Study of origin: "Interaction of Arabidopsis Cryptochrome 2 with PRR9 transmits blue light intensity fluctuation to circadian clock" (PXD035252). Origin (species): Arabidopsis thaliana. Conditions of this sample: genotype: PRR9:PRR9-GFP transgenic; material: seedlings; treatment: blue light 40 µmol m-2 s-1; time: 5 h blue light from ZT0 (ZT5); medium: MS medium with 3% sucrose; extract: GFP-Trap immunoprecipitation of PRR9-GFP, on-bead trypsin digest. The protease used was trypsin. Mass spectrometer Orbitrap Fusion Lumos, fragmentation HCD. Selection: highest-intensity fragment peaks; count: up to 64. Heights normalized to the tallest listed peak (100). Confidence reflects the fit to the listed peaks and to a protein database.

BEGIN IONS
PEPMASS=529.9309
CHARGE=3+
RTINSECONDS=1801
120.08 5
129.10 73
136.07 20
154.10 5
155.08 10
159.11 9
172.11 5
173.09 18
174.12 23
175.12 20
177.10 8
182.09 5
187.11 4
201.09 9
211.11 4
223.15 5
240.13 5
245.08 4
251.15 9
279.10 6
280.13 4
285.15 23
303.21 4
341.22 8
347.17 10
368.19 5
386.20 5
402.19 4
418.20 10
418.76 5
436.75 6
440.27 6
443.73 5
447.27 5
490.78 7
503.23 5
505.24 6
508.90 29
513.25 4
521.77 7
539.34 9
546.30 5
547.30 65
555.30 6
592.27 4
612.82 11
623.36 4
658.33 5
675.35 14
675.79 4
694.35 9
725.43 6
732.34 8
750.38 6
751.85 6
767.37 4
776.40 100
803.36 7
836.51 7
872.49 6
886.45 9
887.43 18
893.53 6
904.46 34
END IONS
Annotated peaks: {"303.21": "y2 +RK", "440.27": "y3 +H", "539.34": "y4 +V", "836.51": "y7 +PSI", "418.76": "y7++", "893.53": "y8 +G", "447.27": "y8++", "490.78": "y9++ +S", "555.30": "y10++ +E", "612.82": "y11++ +D", "694.35": "y12++ +Y", "201.09": "b2 +AE", "129.10": "y1-H2O", "546.30": "y10-H2O++", "173.09": "a2", "136.07": "immonium Y"}
Plausible peptides:
1) AEYDESGPSIVHRK (99%)
Chemical formula: C68H106N20O24 | Calculated monoisotopic mass: 1586.7689 Da | Cleavages seen: 9 of 13 | Measured neutral mass: 1586.771 Da | Order taken from the database: A1-E2, P8-I10, R13-K14